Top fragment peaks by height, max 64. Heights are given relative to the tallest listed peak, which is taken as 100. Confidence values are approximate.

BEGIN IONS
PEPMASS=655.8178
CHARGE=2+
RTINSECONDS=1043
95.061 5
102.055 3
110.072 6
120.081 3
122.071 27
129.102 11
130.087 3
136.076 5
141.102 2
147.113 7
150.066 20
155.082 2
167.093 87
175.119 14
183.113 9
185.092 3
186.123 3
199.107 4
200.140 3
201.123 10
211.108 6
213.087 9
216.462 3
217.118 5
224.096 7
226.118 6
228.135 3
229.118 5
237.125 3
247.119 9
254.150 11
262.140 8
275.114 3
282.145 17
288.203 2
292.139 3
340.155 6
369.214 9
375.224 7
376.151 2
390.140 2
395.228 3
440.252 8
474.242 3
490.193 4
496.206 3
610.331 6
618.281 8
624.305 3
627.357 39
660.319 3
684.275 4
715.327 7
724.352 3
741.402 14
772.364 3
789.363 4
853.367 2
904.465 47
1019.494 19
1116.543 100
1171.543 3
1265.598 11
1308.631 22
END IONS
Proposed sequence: [+57.0215]-HPDYNPQNIR (prob. 80%); alternatively H[+57.0215]PDYNPQNIR (prob. 5%)
Positional isomers that this scan does not fully resolve.
Taxon: Mus musculus; Neutral mass: 1309.621 Da
Matched peaks under the best match: 110.072 = H immonium; 136.076 = Y immonium; 167.093 = a1; 175.119 = y1; 185.092 = internal PD-28; 200.140 = internal NI-28; 213.087 = internal PD; 226.118 = internal PQ; 228.135 = internal NI; 288.203 = y2; 292.139 = b2; 376.151 = internal PDY; 490.193 = internal PDYN; 610.331 = y5-17; 627.357 = y5; 684.275 = b5; 741.402 = y6; 904.465 = y7; 1019.494 = y8; 1116.543 = y9

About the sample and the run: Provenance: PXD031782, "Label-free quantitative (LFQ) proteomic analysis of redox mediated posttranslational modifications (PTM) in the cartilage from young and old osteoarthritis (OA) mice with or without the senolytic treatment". Sample source (organism): Mus musculus. Sample details: strain: C57BL/6; material: knee joint cartilage; health: osteoarthritis (anterior cruciate ligament transection). Protease used: trypsin. The instrument used was Q Exactive HF.